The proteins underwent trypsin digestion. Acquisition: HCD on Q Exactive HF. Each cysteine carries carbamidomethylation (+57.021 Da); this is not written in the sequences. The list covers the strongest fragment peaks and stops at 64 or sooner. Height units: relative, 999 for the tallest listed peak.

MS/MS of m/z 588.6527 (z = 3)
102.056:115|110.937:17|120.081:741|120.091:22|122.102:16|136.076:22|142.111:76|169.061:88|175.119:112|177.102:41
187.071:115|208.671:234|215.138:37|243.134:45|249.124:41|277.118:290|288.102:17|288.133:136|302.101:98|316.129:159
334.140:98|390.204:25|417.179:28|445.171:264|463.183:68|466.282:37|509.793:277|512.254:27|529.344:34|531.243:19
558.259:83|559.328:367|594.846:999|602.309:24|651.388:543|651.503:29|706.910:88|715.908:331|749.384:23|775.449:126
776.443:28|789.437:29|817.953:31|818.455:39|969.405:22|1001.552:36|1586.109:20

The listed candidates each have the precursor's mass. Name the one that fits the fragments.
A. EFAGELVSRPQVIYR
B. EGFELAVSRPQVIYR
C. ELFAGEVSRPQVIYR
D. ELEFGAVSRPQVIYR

Select B (EGFELAVSRPQVIYR). b and y ion matches: 7 for A, 13 for B, 8 for C and 8 for D.

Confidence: confident
Ion assignments: 594.85 (y10++), 120.08 (immonium F), 651.39 (y11++), 559.33 (y9++), 715.91 (y12++), 277.12 (int(FE)), 509.79 (y8++), 445.17 (b4-H2O), 316.13 (b3-H2O), 775.45 (y6), 102.06 (a1), 187.07 (b2), 175.12 (y1), 334.14 (b3), 169.06 (b2-H2O), 706.91 (y12-H2O++), 558.26 (b5-H2O), 463.18 (b4), 243.13 (int(EL)), 249.12 (int(FE-CO)), 818.46 (y14++ iso1), 466.28 (y7++), 215.14 (int(EL-CO)), 1001.55 (y8-NH3), 817.95 (y14++), 789.44 (y13++), 390.20 (int(FEL)), 136.08 (immonium Y)